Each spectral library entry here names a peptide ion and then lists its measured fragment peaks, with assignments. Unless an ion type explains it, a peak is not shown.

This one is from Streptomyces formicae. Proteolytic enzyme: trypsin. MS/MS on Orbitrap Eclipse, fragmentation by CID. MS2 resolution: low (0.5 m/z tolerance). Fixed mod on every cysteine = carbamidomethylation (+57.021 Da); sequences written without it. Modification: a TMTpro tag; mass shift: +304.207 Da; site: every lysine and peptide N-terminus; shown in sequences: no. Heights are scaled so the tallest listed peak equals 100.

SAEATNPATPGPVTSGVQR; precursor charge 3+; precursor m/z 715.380
  373.69,6 <y7^2>
  488.24,13 <b7^2>
  499.27,62 <y10^2>
  523.78,30 <b8^2>
  546.23,4 <y5>
  549.81,16 <y11^2>
  565.29,8 <b9-18^2>
  574.28,100 <b9^2>
  592.29,4 <b3>
  613.94,33 <b10-18^2>
  624.81,22 <y13-18^2>
  633.81,21 <y13^2>
  647.37,6 <y6>
  651.41,5 <b11^2>
  764.39,8 <b5>
  843.44,13 <y8>
  878.48,60 <b6>
  879.41,12 <b6+i>
  900.50,26 <y9>
  997.56,99 <y10>
  998.52,39 <y10+i>
  1046.51,8 <b8>
  1098.55,14 <y11>
  1099.57,6 <y11+i>
  1147.61,30 <b9>
  1148.61,9 <b9+i>
How sure: very high

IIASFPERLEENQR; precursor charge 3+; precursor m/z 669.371
  417.21,35 <y3>
  418.25,49 <b1>
  472.67,58 <y7^2>
  531.35,100 <b2>
  546.24,38 <y4>
  602.39,23 <b3>
  689.43,36 <b4>
  730.86,42 <b10^2>
  788.32,25 <y6>
  794.86,41 <y13^2>
  836.51,26 <b5>
  852.47,33 <b12^2>
  916.43,49 <b13^2>
  1062.53,22 <b7>
How sure: very high

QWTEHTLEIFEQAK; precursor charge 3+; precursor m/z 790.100
  451.33,70 <y1>
  452.30,13 <y1+i>
  493.75,7 <b5^2>
  522.44,68 <y2>
  523.41,16 <y2+i>
  544.52,31 <b6^2 or y11-18^3>
  591.83,12 <b7-18^2>
  600.75,10 <b7^2>
  633.40,13 <y3-17>
  650.43,46 <y3>
  651.48,24 <y3+i>
  665.32,79 <b8^2>
  721.81,62 <b9^2>
  761.44,13 <y4-18>
  779.43,39 <y4>
  780.47,16 <y4+i>
  795.38,6 <b10^2>
  849.49,9 <b4>
  859.94,39 <b11^2>
  909.45,6 <y5-17>
  924.45,87 <b12^2>
  926.53,55 <y5>
  927.50,35 <y5+i>
  959.94,100 <b13^2>
  986.40,6 <b5>
  1039.58,18 <y6>
  1040.62,13 <y6+i>
  1168.63,9 <y7>
How sure: very high

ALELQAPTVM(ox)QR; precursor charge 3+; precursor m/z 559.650
  366.17,25 <b4^2 or y6-17^2>
  374.15,61 <y6^2>
  409.68,27 <y7^2>
  430.26,43 <b5^2>
  450.23,7 <y3>
  465.79,100 <b6^2>
  473.80,5 <y8^2>
  489.35,3 <b2>
  530.23,4 <y9^2>
  618.38,25 <b3>
  619.30,4 <b3+i>
  731.39,9 <b4>
  747.38,77 <y6>
  748.37,20 <y6+i>
  818.38,15 <y7>
  819.31,4 <y7+i>
  859.50,14 <b5>
  860.53,4 <b5+i>
  930.52,23 <b6>
  931.51,6 <b6+i>
How sure: very high

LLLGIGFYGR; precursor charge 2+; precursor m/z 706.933
  390.34,30 <a1>
  418.32,83 <b1>
  531.46,60 <b2>
  599.23,32 <y5>
  697.84,96 <precursor-18^2>
  769.36,67 <y7>
  814.60,39 <b5>
  871.57,15 <b6>
  882.47,57 <y8>
  995.51,100 <y9>
  1018.69,25 <b7>
  1181.69,22 <b8>
  1238.80,16 <b9>
How sure: very high